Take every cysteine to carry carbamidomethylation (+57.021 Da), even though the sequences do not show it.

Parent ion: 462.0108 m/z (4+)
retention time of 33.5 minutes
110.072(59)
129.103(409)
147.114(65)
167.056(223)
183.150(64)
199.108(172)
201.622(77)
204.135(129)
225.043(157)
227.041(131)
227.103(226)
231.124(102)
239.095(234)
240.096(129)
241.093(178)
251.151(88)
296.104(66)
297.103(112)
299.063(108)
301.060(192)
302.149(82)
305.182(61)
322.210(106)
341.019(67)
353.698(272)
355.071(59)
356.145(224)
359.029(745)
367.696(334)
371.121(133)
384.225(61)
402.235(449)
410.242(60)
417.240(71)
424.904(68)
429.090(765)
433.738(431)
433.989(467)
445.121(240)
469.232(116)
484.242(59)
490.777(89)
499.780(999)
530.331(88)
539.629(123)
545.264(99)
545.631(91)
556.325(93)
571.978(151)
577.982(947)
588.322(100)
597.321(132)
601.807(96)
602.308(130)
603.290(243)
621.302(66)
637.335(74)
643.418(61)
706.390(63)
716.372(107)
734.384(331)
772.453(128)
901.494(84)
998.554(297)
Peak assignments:
m/z 147.11: y1 +K
m/z 204.14: y2 +G
m/z 305.18: y3 +T
m/z 402.24: y4 +P
m/z 201.62: y4++
m/z 530.33: y5 +K
m/z 643.42: y6 +L
m/z 322.21: y6++
m/z 772.45: y7 +E
m/z 901.49: y8 +E
m/z 998.55: y9 +P
m/z 499.78: y9++
m/z 556.33: y10++ +I
m/z 545.63: y14+++
m/z 577.98: y15+++ +P
m/z 433.74: y15++++
m/z 469.23: b4
m/z 597.32: b5 +K
m/z 734.38: b6 +H
m/z 367.70: b6++
m/z 601.81: b10++
m/z 129.10: y1-H2O
m/z 384.23: y4-H2O
m/z 490.78: y9-H2O++
m/z 716.37: b6-H2O
m/z 183.15: a2
m/z 706.39: a6
m/z 199.11: internal PT
m/z 227.10: internal PE
m/z 251.15: internal HI
m/z 356.15: internal PEE
m/z 484.24: internal PEEK
m/z 621.30: internal PEEKH
m/z 110.07: imm(H)
m/z 433.99: y15++++ 13C
m/z 602.31: b10++ 13C
Hits:
- LPEEKHIPEELKPTGK (very high)
PTMs: none
Mass error: +5.3 ppm
Share of listed intensity explained: 60%
Cleavages seen: 14 of 15
Species: Homo sapiens
Order not fixed by the main ion series: none

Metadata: Organism of origin: Homo sapiens. enzyme=trypsin. The fragmentation method was HCD.